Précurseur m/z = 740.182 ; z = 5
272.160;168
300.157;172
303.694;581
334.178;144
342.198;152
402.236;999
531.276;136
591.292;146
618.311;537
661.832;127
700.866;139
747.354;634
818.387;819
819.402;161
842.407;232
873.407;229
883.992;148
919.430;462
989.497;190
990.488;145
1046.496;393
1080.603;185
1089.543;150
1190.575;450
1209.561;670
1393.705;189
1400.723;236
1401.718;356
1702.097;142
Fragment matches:
402.236  y4
531.276  y5
618.311  y6
747.354  y7
818.387  y8
919.430  y9
1089.543  y11
1190.575  y12
1400.723  y14
700.866  y14^2
334.178  b3
842.407  b8
989.497  b9
1046.496  b10
1209.561  b11
661.832  b12^2
1393.705  b13
272.160  int(GLT)
300.157  int(ALD)
1401.718  y14 iso1
Possible peptides: {"SFVTQHAAFGYLALDYGLTQIPITGLTAESEPSAK": 0.90}
PTMs: none
Formula: C169H258N40O53
Explained intensity: 79%
Bonds covered: 16 of 34
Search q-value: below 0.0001
From protein: Zinc ABC transporter substrate-binding protein AdcA (IGS65_001820, A0AAX1K462)
Organism: Streptococcus mutans
Observed mass: 3695.874 Da

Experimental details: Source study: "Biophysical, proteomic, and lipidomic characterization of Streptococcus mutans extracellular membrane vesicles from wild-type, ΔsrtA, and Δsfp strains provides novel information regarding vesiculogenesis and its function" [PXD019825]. Sample source (organism): Streptococcus mutans serotype C. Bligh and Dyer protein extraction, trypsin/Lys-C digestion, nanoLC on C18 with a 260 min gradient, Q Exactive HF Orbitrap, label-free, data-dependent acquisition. Conditions of this sample: material: cytoplasmic membrane; medium: Terleckyj defined medium; genotype: srtA deletion. Protein cleavage by trypsin. The data come from Q Exactive HF.